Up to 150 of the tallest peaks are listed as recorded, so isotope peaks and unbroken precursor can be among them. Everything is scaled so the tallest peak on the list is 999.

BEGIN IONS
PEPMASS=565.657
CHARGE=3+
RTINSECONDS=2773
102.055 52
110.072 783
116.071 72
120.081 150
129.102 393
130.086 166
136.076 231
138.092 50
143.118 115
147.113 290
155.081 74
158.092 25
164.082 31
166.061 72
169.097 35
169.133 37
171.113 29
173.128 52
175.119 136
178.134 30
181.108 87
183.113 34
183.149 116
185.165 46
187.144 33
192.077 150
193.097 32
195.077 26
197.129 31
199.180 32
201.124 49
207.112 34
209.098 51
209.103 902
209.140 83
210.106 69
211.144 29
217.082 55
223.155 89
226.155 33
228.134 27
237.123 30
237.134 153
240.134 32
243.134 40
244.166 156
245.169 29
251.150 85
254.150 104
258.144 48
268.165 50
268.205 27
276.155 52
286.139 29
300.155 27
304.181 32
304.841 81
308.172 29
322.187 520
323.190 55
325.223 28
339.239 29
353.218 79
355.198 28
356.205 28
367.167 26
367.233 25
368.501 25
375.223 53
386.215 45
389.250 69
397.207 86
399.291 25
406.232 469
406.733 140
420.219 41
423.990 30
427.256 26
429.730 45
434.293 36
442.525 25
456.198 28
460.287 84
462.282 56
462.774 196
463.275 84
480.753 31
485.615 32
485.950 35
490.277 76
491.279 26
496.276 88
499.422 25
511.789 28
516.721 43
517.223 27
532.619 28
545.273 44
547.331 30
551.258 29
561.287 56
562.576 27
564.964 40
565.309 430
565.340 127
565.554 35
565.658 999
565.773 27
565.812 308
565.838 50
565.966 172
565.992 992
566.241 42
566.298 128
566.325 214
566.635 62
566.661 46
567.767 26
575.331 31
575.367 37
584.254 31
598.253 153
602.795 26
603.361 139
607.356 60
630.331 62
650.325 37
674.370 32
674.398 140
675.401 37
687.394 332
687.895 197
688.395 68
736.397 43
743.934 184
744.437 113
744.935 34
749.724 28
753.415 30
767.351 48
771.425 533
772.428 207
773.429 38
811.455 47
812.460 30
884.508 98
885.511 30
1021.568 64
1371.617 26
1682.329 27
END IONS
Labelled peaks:
102.055: imm(E)
110.072: imm(H)
129.102: y1-H2O
130.086: y1-NH3
143.118: LG-CO internal
147.113: y1
155.081: PG internal
171.113: LG internal
181.108: a2
183.149: IP-CO internal
209.103: b2
209.140: VH-CO internal
210.106: b2 13C
211.144: IP internal
223.155: HI-CO internal
237.134: VH internal
251.150: HI internal
254.150: PGV internal
258.144: y2-H2O
268.165: IPG internal
276.155: y2
286.139: GEV internal
300.155: LGE internal
322.187: b3
323.190: b3 13C
353.218: PGVV internal
367.233: IPGV internal
375.223: y3
386.215: y7++
397.207: PLGE internal
406.232: b8++
406.733: b8++ 13C
462.774: b9++
463.275: b9++ 13C
490.277: PGVVH internal
491.279: PGVVH internal 13C
496.276: PLGEV internal
547.331: a6
561.287: y5
565.658: p+++
575.331: b6
603.361: PGVVHI internal
674.370: y6
674.398: b7
675.401: b7 13C
687.394: y13++
687.895: y13++ 13C
688.395: y13++ 13C2
743.934: y14++
744.437: y14++ 13C
744.935: y14++ 13C2
753.415: y7-H2O
771.425: y7
772.428: y7 13C
773.429: y7 13C2
811.455: b8
812.460: b8 13C
884.508: y8
885.511: y8 13C
1021.568: y9
Putative IDs:
1. AHIPGVVHIPLGEVEK (0.99)
Mods: none; Chemical formula: C78H127N21O21; Calculated monoisotopic mass: 1693.9515 Da; Cleavages seen: 11 of 15; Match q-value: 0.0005; Measured neutral mass: 1693.949 Da; Residues whose order the peaks leave open: A1-H2, P4-V6, G12-E13

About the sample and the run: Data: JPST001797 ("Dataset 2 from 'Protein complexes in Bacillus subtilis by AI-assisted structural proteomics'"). In terms of species, the sample is from Bacillus subtilis subsp. subtilis str. 168. Conditions of this sample: strain: 168; material: cell debris (insoluble fraction); treatment: in-cell crosslinking with DSSO; fraction: SCX 14. The enzyme used for digestion was trypsin. The mass spectrometer used for acquisition was Q Exactive HF.